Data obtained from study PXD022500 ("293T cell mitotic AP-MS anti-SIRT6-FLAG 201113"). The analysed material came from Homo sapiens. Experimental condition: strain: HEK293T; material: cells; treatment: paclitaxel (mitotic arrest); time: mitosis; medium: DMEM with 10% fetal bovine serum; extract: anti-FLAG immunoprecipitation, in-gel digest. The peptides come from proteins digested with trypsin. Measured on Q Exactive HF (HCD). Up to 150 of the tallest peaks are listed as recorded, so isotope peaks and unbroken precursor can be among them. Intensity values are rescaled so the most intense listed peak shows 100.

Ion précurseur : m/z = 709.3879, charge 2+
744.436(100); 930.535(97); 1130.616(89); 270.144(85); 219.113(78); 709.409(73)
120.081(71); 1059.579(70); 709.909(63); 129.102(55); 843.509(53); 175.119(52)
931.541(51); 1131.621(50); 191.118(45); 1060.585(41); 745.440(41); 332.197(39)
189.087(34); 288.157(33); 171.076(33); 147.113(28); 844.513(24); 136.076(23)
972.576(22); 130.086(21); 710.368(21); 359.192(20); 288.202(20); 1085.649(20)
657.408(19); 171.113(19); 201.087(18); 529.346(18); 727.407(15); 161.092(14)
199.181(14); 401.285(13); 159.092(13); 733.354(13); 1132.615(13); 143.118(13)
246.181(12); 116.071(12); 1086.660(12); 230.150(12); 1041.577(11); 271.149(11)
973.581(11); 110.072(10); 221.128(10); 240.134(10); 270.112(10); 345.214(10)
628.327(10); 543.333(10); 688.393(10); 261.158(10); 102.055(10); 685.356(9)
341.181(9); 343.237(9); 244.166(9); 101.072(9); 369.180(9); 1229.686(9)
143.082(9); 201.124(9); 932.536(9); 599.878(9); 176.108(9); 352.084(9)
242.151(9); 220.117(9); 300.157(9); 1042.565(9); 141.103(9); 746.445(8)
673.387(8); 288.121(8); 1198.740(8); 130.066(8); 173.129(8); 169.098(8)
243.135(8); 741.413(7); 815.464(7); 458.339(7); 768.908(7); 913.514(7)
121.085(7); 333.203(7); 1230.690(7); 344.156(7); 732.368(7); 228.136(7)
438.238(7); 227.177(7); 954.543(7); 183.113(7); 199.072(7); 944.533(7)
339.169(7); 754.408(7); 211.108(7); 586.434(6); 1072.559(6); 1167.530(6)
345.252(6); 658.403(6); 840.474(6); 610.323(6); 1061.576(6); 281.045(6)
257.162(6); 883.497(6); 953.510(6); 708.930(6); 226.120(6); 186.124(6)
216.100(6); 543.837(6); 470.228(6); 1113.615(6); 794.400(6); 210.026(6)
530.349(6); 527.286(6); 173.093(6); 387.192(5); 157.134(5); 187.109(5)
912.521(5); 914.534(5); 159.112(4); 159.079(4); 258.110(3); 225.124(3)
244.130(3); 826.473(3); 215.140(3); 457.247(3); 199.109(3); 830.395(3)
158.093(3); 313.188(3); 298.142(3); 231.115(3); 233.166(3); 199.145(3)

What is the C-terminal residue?
R, that is, arginine.

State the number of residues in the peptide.
13 residues in total.

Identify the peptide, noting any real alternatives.
* STVAESVSQQILR | 99%

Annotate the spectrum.
y1 (175.119); y2 (288.202); y3 (401.285); y4 (529.346); y5 (657.408); y6 (744.436); y7 (843.509); y8 (930.535); y9 (1059.579); y10 (1130.616); y11 (1229.686); b2 (189.087); b3 (288.157); b4 (359.192); y1-NH3 (158.093); y6-NH3 (727.407); y7-NH3 (826.473); y8-H2O (912.521); y8-NH3 (913.514); y9-H2O (1041.577); b2-H2O (171.076); b3-H2O (270.144); b4-H2O (341.181); b5-H2O (470.228); a2 (161.092); int. VA-CO (143.118); int. SV-CO (159.112); int. SV-H2O (169.098); int. VA (171.113); int. AE-CO (173.093); int. TV-CO (173.129); int. TV-H2O (183.113); int. SV (187.109); int. IL-CO (199.181); int. AE (201.087); int. TV (201.124); int. SQ (216.100); int. IL (227.177); int. QI (242.151); int. AES (288.121); int. VAE (300.157); int. SQQ (344.156); imm. Q (101.072); imm. E (102.055); b3-H2O M+1 (271.149); y4 M+1 (530.349); y6 M+1 (745.440); y6 M+2 (746.445); y7 M+1 (844.513); y8 M+1 (931.541); y8 M+2 (932.536); y9 M+1 (1060.585); y10 M+1 (1131.621); y10 M+2 (1132.615); y11 M+1 (1230.690)

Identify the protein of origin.
Active regulator of SIRT1 (RPS19BP1, Q86WX3), residues 84 to 96.

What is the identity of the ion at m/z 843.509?
At m/z 843.509 the ion is y7, which denotes the last 7 residues (VSQQILR), charge 1+.